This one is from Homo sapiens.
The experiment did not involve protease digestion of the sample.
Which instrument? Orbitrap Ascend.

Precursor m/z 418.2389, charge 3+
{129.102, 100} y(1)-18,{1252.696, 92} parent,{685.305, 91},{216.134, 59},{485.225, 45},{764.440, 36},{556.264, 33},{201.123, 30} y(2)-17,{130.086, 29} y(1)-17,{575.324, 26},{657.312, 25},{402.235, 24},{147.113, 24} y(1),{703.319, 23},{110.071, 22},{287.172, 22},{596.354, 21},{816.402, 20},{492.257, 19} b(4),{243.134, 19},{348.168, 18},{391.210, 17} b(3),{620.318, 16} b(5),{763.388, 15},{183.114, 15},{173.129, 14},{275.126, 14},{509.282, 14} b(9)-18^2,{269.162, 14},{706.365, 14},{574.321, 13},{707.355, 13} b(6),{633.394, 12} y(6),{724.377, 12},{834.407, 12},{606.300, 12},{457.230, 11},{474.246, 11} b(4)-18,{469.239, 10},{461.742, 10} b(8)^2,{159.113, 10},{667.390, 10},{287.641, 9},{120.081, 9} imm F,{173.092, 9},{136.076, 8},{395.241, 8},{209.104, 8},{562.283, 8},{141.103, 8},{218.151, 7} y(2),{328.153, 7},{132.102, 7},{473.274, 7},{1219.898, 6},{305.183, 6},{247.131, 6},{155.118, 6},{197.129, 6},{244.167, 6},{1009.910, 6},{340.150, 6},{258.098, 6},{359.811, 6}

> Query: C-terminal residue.
Lysine, symbol K.

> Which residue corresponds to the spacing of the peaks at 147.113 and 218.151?
The peaks are 71.038 apart, matching alanine (A) with residue mass 71.037.

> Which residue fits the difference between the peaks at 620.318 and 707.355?
The residue mass of serine (S) is 87.032, which matches the gap of 87.037.

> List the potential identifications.
- RSFTQSKSLAK [firm]

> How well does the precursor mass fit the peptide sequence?
The calculated m/z is 418.2385, so the error is +1.1 ppm.